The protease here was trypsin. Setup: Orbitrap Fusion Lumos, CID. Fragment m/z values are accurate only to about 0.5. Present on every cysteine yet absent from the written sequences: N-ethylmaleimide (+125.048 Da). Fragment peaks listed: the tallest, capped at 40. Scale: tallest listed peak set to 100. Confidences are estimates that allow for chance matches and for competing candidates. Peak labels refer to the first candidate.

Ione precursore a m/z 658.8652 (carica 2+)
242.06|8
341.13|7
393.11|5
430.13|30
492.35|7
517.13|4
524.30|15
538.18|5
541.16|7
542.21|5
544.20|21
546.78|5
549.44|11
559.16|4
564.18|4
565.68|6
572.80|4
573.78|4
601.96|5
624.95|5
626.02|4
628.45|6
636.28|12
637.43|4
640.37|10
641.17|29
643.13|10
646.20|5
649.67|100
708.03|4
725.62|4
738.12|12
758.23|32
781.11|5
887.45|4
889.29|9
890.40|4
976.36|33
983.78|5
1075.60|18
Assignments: 430.13 y4; 544.20 y5; 758.23 y7; 889.29 y8; 976.36 y9; 1075.60 y10; 538.18 y10^2+; 242.06 b2; 341.13 b3; 559.16 b5; 887.45 b8; 541.16 b5-H2O; 643.13 b6-NH3; 649.67 precursor-H2O^2+; 890.40 y8 M+1
Top hit: QLVSMTLNPVSK, probability 0.99
Mods: none; Formula: C57H101N15O18S; Precursor error: -0.9 ppm; Bonds covered: 6 of 11; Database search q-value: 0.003; Observed mass: 1315.716 Da; Cleavage: one end was not made by the enzyme